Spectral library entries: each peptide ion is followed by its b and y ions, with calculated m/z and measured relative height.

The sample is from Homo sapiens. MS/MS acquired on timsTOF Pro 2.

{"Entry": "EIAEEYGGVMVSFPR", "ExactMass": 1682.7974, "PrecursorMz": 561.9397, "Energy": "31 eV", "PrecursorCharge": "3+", "moz": [272.172, 314.171, 419.240, 443.214, 506.272, 572.256, 605.341, 735.320, 736.381, 835.449, 849.362, 892.471, 948.431, 949.492, 1112.556], "ab": [2617, 4600, 2177, 3691, 10000, 2920, 8540, 2148, 8955, 3306, 4243, 1929, 4463, 1791, 937], "assignment": ["y2", "b3", "y3", "b4", "y4", "b5", "y5", "b6", "y6", "y7", "b8", "y8", "b9", "y9", "y10"]}

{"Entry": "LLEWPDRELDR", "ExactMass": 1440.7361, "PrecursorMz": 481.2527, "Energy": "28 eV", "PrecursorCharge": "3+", "moz": [227.175, 356.218, 402.204, 403.230, 450.730, 532.273, 543.770, 608.291, 664.833, 688.374, 900.453], "ab": [1783, 2482, 1897, 3296, 2383, 2012, 7031, 10000, 6660, 1613, 1726], "assignment": ["b2", "b3", "y6++", "y3", "y7++", "y4", "y8++", "y9++", "y10++", "y5", "y7"]}

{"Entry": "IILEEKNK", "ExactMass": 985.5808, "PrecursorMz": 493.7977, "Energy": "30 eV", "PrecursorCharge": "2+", "moz": [227.175, 389.251, 518.293, 598.345, 647.336, 726.440, 760.420, 873.504], "ab": [5913, 4666, 3477, 4878, 5029, 4910, 10000, 2195], "assignment": ["b2", "y3", "y4", "b5", "y5", "b6", "y6", "y7"]}

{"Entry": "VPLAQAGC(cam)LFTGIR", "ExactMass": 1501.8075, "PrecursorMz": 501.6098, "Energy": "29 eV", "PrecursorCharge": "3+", "moz": [353.716, 446.272, 580.345, 593.341, 637.367, 706.425, 797.397, 910.482], "ab": [10000, 2788, 7539, 7051, 8472, 6284, 8525, 3496], "assignment": ["y6++", "y4", "b6", "y5", "b7", "y6", "b8", "b9"]}

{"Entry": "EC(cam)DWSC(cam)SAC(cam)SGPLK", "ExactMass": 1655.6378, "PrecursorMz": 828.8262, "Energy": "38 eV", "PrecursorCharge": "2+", "moz": [290.081, 357.250, 405.107, 414.271, 501.303, 591.187, 661.334, 678.219, 732.371, 819.403, 838.249, 979.434, 1066.466, 1243.381, 1252.545, 1367.572], "ab": [10000, 7734, 6538, 5386, 9912, 2607, 4231, 2734, 4316, 6196, 5259, 4060, 3975, 3418, 6753, 4231], "assignment": ["b2", "y3", "b3", "y4", "y5", "b4", "y6", "b5", "y7", "y8", "b6", "y9", "y10", "b10", "y11", "y12"]}

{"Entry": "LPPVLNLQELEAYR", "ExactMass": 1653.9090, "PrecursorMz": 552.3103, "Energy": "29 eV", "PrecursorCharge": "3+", "moz": [407.265, 409.219, 538.262, 634.392, 747.476, 780.389, 908.447], "ab": [10000, 4614, 5547, 4009, 4697, 2632, 3240], "assignment": ["b4", "y3", "y4", "b6", "b7", "y6", "y7"]}

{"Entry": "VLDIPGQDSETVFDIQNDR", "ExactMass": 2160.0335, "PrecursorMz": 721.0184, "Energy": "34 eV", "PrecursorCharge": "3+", "moz": [290.146, 323.169, 328.187, 404.189, 441.271, 454.217, 532.247, 618.796, 645.331, 662.312, 723.404, 760.358, 838.430, 860.892, 907.427, 917.434, 925.463, 1006.495, 1054.505, 1107.543, 1155.553, 1254.621], "ab": [2373, 4377, 3433, 4033, 3665, 3157, 10000, 1106, 6865, 3225, 2419, 2834, 1774, 3572, 3940, 4885, 2534, 2004, 2120, 991, 4653, 1797], "assignment": ["y2", "y5++", "b3", "y3", "b4", "y7++", "y4", "y10++", "y5", "y11++", "b7", "y6", "b8", "y15++", "y7", "y16++", "b9", "y8", "b10", "y9", "b11", "b12"]}

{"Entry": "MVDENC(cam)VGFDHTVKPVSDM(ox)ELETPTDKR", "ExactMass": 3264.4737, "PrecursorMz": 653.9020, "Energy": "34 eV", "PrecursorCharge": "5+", "moz": [303.214, 346.143, 359.198, 418.241, 475.186, 480.261, 519.289, 589.229, 616.341, 717.389, 719.330, 817.391, 846.432, 881.438, 959.516, 981.496, 1088.558], "ab": [10000, 3811, 4648, 3081, 2783, 6353, 3054, 3865, 5190, 3892, 5459, 4136, 3811, 2783, 2217, 2542, 3972], "assignment": ["y2", "b3", "y6++", "y3", "b4", "y8++", "y4", "b5", "y5", "y6", "y12++", "y14++", "y7", "y15++", "y8", "y17++", "y9"]}

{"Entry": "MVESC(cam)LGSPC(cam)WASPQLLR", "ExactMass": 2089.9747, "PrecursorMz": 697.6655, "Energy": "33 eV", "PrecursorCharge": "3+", "moz": [401.287, 614.319, 626.398, 713.430, 720.305, 742.888, 784.468, 864.359, 970.547, 1121.442, 1371.684], "ab": [565, 9097, 5029, 5029, 5762, 6553, 10000, 4519, 8359, 7568, 2937], "assignment": ["y3", "y10++", "y5", "y6", "b6", "y13++", "y7", "b8", "y8", "b10", "y12"]}

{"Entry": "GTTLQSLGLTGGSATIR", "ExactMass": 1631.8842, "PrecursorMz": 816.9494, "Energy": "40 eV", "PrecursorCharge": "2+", "moz": [260.124, 373.208, 389.251, 460.288, 501.267, 588.299, 604.341, 661.363, 701.383, 758.404, 762.410, 871.488, 875.495, 932.516, 972.536, 1045.600, 1132.632, 1260.691, 1373.775], "ab": [4438, 3674, 3853, 2449, 3445, 3367, 4565, 4236, 2908, 2142, 5151, 2219, 3010, 10000, 3215, 4719, 3342, 2271, 663], "assignment": ["b3", "b4", "y3", "y4", "b5", "b6", "y6", "y7", "b7", "b8", "y8", "b9", "y9", "y10", "b10", "y11", "y12", "y13", "y14"]}

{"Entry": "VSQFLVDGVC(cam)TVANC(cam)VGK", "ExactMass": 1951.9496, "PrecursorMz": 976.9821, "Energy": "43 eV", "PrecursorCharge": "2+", "moz": [462.235, 463.233, 575.319, 577.276, 648.313, 674.387, 747.382, 789.414, 846.436, 848.429, 945.504, 1008.460, 1105.535, 1107.529, 1164.550, 1206.582, 1279.577, 1305.651, 1376.688, 1378.645, 1650.761], "ab": [7461, 5649, 10000, 7666, 8135, 9795, 8496, 6270, 6270, 6167, 4041, 9946, 2849, 6475, 8394, 3367, 6475, 5801, 2020, 5337, 518], "assignment": ["b4", "y4", "b5", "y5", "y6", "b6", "y7", "b7", "b8", "y8", "b9", "y9", "b10", "y10", "y11", "b11", "y12", "b12", "b13", "y13", "b15"]}